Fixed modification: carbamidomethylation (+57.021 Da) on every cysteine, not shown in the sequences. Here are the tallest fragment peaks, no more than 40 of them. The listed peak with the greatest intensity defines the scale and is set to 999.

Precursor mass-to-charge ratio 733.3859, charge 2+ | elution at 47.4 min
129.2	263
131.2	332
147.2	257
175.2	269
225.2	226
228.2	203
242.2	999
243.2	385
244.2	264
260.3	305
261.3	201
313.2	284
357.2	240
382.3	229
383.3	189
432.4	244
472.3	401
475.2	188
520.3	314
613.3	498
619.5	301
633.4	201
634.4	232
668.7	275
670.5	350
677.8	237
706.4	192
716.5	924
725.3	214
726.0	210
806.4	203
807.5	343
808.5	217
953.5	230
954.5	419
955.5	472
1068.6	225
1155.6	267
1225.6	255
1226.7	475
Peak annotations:
ion	m/z
y1 +K	147.2
y3 +RE	432.4
y5 +SD	634.4
y7 +TA	806.4
y8 +F	953.5
b2 +IQ	242.2
b3 +A	313.2
y1-H2O	129.2
b2-NH3	225.2
b4-H2O	382.3
Leading candidate: IQASLFTASDREK (99%)
Modifications: none; Formula: C63H104N18O22; Matched intensity: 25%; Backbone bonds with an ion: 7 of 12; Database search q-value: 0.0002; Order not shown by the fragments: I1-Q2, S4-L5, T7-A8, S9-D10, R11-E12

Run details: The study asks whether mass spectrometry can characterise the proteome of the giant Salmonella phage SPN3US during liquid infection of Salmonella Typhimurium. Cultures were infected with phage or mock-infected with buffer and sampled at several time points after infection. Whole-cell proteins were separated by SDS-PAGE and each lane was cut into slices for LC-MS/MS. Sample details: organism: Salmonella enterica serovar Typhimurium; material: cells; medium: M9CA medium with glucose. The proteins had been digested by trypsin. The instrument was Orbitrap Fusion Lumos. Expect fragment mass errors of up to 0.5 m/z.